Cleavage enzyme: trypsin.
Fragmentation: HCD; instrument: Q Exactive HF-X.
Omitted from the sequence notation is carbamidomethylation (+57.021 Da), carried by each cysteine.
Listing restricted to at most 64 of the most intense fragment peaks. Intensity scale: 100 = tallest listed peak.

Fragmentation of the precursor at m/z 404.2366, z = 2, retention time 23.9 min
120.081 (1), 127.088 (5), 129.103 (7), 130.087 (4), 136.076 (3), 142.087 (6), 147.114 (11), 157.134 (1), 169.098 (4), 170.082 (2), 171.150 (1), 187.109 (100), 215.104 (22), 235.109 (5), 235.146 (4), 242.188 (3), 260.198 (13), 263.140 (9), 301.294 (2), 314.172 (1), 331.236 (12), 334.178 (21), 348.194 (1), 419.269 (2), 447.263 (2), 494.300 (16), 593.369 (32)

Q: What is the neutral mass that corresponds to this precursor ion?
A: It is 806.459 Da, since (m/z − 1.00728) × 2 gives that value.

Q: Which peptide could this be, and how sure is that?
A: {"DVVYALK": "99%"}

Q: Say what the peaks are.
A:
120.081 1 ?
127.088 5 ?
129.103 7 y(1)-H2O+
130.087 4 y(1)-NH3+
136.076 3 immonium Y
142.087 6 ?
147.114 11 y(1)+
157.134 1 ?
169.098 4 ?
170.082 2 ?
171.150 1 ?
187.109 100 a(2)+
215.104 22 b(2)+
235.109 5 internal YA
235.146 4 internal VY-CO
242.188 3 y(2)-H2O+
260.198 13 y(2)+
263.140 9 internal VY
301.294 2 ?
314.172 1 b(3)+
331.236 12 y(3)+
334.178 21 internal VYA
348.194 1 internal YAL
419.269 2 ?
447.263 2 internal VYAL
494.300 16 y(4)+
593.369 32 y(5)+

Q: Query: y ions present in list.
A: y1, y2, y3, y4 and y5.

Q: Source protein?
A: Histone H4 (H4C1, P62805), residues 86 to 92.